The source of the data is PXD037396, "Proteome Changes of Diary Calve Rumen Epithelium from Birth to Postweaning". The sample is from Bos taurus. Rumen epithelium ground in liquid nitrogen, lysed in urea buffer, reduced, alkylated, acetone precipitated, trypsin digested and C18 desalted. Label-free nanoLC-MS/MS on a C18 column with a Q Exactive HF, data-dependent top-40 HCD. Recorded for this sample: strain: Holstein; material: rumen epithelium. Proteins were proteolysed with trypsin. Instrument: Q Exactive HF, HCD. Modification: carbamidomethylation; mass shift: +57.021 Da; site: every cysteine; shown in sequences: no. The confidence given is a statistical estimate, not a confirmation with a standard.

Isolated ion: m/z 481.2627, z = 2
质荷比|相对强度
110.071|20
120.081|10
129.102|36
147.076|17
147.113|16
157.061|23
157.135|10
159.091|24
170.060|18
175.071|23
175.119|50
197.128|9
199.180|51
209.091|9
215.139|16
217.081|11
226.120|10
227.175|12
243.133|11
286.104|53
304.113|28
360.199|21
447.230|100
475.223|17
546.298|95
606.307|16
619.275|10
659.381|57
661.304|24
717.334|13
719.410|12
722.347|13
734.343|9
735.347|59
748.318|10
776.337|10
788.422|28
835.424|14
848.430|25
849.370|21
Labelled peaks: 129.102 = y1-H2O | 147.113 = y1 | 199.180 = a2 | 227.175 = b2 | 606.307 = y6 | 717.334 = y7-H2O | 735.347 = y7 | 848.430 = y8
Candidate: ILEGTETAK (confidence 99%)
Mods: none
Error: -2.0 ppm
Matched intensity: 23%
Bond coverage: 4 of 8
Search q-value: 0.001
Source protein: Mitochondrial ribosomal protein S22 (MRPS22, G3N3U9)
Protein positions: 147-155
Neutral mass: 960.511 Da